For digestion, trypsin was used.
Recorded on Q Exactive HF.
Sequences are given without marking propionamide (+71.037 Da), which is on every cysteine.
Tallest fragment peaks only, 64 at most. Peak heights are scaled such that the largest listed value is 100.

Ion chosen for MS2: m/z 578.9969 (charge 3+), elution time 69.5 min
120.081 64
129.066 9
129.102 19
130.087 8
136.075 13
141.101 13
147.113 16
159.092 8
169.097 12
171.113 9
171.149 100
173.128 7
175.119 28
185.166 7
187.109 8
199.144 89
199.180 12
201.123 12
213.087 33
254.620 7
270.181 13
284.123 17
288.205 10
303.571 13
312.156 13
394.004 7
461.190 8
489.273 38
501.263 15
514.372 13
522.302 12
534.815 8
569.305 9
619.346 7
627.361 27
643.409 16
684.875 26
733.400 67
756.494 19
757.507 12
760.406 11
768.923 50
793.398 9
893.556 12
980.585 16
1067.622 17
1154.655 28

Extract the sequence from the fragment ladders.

Given a precursor m/z of 578.9969 and a charge of 3+, the neutral mass equals 1733.969 Da.

The y-ion series, read from the C-terminus, with a start of 19.018 (water plus a proton):
y1 175.119: +156.101 = R
y2 288.205: +113.086 = L/I
y4 514.372: +226.167 = possibly L/I + L/I
y5 643.409: +129.037 = E
y6 756.494: +113.085 = L/I
y7 893.556: +137.062 = H
y8 980.585: +87.029 = S
y9 1067.622: +87.037 = S
y10 1154.655: +87.033 = S
MH+ exceeds the last y ion by 580.32, corresponding to residues left unassigned

We read the b series from the N-terminus, starting from a proton (1.007):
b2 199.144: +198.137 = possibly V + V
b3 270.181: +71.037 = A

Joining the ladders at b 270.181 and y 1154.655: 311.15 = residues left unassigned

These singly charged ions give only part of the sequence: <198.137>A<311.15>SSSHLE<226.167>LR. I and L are not distinguished.

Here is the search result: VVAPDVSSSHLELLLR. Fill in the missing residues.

198.137 Da is VV, whose residues add up to 198.137.
311.15 Da is PDV, whose residues add up to 311.148.
226.167 Da is LL, whose residues add up to 226.168.
The whole peptide comes to 1733.968 Da, against 1733.969 measured.

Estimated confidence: 0.99
Assignments: y1 175.119, y2 288.205, y4 514.372, y5 643.409, y6 756.494, y7 893.556, y8 980.585, y9 1067.622, y10 1154.655, y11^2+ 627.361, y12^2+ 684.875, y13^2+ 733.400, y13^3+ 489.273, y14^2+ 768.923, b2 199.144, b3 270.181, y14-17^2+ 760.406, a2 171.149, internal AP-28 141.101, internal AP 169.097, internal VA 171.113, internal VS 187.109, internal PD 213.087, internal APD 284.123, internal PDV 312.156